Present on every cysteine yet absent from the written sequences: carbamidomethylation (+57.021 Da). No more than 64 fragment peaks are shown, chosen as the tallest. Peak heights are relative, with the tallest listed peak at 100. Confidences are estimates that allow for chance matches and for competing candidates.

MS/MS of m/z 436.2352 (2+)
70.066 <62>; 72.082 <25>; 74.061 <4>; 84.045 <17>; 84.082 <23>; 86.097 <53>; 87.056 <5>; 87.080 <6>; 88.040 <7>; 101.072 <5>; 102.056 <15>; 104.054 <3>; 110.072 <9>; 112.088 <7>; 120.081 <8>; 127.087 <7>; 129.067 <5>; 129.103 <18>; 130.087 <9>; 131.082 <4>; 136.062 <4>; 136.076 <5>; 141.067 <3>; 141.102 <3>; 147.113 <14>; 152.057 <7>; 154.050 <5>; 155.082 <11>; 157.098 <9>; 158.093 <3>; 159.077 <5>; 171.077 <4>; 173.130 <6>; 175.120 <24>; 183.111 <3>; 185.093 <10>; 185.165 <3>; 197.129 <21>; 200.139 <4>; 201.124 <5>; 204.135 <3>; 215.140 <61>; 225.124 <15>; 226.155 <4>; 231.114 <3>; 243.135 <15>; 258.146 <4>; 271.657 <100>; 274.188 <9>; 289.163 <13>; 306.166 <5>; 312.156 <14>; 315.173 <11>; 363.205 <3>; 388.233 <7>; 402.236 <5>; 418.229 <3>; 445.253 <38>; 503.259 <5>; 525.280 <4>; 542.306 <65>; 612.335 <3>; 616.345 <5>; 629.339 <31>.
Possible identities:
1) ELSPGVNR: confident
Modifications: none
Chemical formula: C36H62N12O13
Precursor mass error: -0.1 ppm
Intensity explained: 76%
Backbone bonds with an ion: 6 of 7
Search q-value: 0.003
Source protein: Serrate RNA effector molecule homolog (SRRT, Q9BXP5)
Taxon: Homo sapiens
Neutral mass: 870.456 Da
Peak assignments: {"P immonium": 70.066, "V immonium": 72.082, "E-H2O immonium": 84.045, "L/I immonium": 86.097, "N immonium": 87.056, "a(1)": 102.056, "R-NH3 immonium": 112.088, "internal PG-CO": 127.087, "internal GV-CO": 129.103, "internal PG": 155.082, "internal GV": 157.098, "y(1)-NH3": 158.093, "internal LS-CO": 173.130, "y(1)": 175.120, "internal SP": 185.093, "internal LS": 201.124, "a(2)": 215.140, "b(2)-H2O": 225.124, "b(2)": 243.135, "y(5)(2+)": 271.657, "y(2)": 289.163, "y(6)-H2O(2+)": 306.166, "b(3)-H2O": 312.156, "y(6)(2+)": 315.173, "y(7)-NH3(2+)": 363.205, "y(3)": 388.233, "y(4)": 445.253, "y(5)-NH3": 525.280, "y(5)": 542.306, "y(6)": 629.339}

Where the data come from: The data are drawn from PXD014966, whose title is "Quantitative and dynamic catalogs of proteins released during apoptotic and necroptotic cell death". The sample material stems from Homo sapiens. The study maps proteins released by human myeloid cells undergoing TNF-induced apoptosis or necroptosis using label-free proteomics in time-course experiments. These runs are total proteomes of cells treated with vehicle, a caspase inhibitor, or TNF plus a SMAC mimetic for 1 to 7 hours. Sample details: time: 7 h; method: label-free. The protease used was trypsin. The technique used to fragment the peptides was HCD.